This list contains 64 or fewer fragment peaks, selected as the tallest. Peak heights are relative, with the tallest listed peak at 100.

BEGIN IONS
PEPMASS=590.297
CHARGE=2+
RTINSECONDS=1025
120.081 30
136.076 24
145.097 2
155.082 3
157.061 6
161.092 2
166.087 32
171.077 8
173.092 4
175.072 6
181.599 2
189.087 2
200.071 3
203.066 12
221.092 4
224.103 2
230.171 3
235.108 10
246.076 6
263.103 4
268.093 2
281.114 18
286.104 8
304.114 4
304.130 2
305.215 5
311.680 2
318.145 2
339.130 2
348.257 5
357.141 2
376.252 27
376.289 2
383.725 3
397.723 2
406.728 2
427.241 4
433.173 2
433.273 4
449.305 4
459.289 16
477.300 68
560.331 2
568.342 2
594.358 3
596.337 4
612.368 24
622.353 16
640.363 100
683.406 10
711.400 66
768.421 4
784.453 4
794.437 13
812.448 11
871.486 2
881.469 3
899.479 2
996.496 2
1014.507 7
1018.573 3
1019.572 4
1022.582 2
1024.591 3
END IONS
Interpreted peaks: [(166.087, "y1+"), (281.114, "y2+"), (376.252, "b1+"), (477.300, "b2+"), (640.363, "b3+"), (711.400, "b4+"), (812.448, "b5+"), (899.479, "b6+"), (1014.507, "b7+"), (263.103, "y2-H2O+"), (459.289, "b2-H2O+"), (622.353, "b3-H2O+"), (794.437, "b5-H2O+"), (881.469, "b6-H2O+"), (996.496, "b7-H2O+"), (348.257, "a1+"), (449.305, "a2+"), (612.368, "a3+"), (683.406, "a4+"), (784.453, "a5+"), (871.486, "a6+"), (145.097, "internal AT-CO"), (155.082, "internal AT-H2O"), (161.092, "internal TS-CO"), (171.077, "internal TS-H2O"), (173.092, "internal AT"), (175.072, "internal SD-CO"), (189.087, "internal TS"), (203.066, "internal SD"), (235.108, "internal YA"), (286.104, "internal TSD-H2O"), (304.114, "internal TSD"), (120.081, "imm. F"), (136.076, "imm. Y"), (305.215, "whole tag")]
ID: [TMTpro]-ATYATSDF
ID confidence: 99%
Elemental formula: C47[13C]7H79N9[15N]2O18
Monoisotopic mass: 1178.5780 Da
Share of listed intensity explained: 87%
From protein: Protease 1 (P15636)
Taxon: Achromobacter lyticus
Precursor neutral mass: 1178.579 Da

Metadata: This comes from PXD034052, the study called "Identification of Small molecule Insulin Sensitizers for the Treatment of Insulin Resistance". The sample is from Mus musculus. Protein digestion was performed with trypsin. Mass spectrometer: Orbitrap Eclipse. Fragmentation method: HCD.